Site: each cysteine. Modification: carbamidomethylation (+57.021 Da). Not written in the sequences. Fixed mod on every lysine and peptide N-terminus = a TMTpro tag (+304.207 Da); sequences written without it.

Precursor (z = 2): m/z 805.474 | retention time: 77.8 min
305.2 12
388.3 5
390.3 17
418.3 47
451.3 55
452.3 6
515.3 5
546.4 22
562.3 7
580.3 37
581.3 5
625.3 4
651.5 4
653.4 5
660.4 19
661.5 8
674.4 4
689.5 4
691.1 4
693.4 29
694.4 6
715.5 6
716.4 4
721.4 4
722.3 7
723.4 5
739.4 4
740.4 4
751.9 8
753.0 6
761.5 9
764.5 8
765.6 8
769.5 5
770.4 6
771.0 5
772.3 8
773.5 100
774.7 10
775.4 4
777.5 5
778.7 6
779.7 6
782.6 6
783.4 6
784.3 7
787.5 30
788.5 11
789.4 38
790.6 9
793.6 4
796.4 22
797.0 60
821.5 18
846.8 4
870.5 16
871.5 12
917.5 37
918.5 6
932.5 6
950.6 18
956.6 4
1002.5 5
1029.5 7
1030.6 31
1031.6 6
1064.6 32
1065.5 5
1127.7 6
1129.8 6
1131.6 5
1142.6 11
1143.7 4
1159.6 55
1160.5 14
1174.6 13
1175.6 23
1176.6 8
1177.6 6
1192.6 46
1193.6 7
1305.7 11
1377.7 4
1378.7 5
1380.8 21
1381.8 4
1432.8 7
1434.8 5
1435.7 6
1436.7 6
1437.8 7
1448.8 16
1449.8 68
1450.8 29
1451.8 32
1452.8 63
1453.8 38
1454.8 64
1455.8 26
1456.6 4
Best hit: IQNEQLEK
Confidence: 0.99
Not ruled out: none
Mods: only the fixed ones
Formula: C58[13C]14H122N14[15N]4O22
Calculated mass: 1608.9332 Da
Share of listed intensity explained: 45%
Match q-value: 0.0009
Protein: Nucleoprotein TPR (TPR, P12270)
Protein's organism: Homo sapiens
Neutral mass: 1608.933 Da
Order not fixed by the main ion series: none
Peak annotations: 390.3 is a1+; 418.3 is b1+; 451.3 is y1+; 452.3 is y1+ 13C; 546.4 is b2+; 562.3 is y2-H2O+; 580.3 is y2+; 581.3 is y2+ 13C; 660.4 is b3+; 661.5 is b3+ 13C; 693.4 is y3+; 694.4 is y3+ 13C; 761.5 is a4+; 772.3 is b4-NH3+; 789.4 is b4+; 790.6 is b4+ 13C; 796.4 is parent-H2O++; 821.5 is y4+; 917.5 is b5+; 918.5 is b5+ 13C; 932.5 is y5-H2O+; 950.6 is y5+; 1002.5 is a6+; 1030.6 is b6+; 1031.6 is b6+ 13C; 1064.6 is y6+; 1065.5 is y6+ 13C; 1131.6 is a7+; 1142.6 is b7-NH3+; 1143.7 is b7-NH3+ 13C; 1159.6 is b7+; 1160.5 is b7+ 13C; 1174.6 is y7-H2O+; 1175.6 is y7-NH3+; 1176.6 is y7-NH3+ 13C; 1192.6 is y7+; 1193.6 is y7+ 13C

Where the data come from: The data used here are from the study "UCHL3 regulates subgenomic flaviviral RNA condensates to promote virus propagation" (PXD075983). Species of origin: Homo sapiens. Enzyme: trypsin. MS/MS on Q Exactive HF, fragmentation by CID. Fragment masses are of low resolution, good to about 0.5 m/z.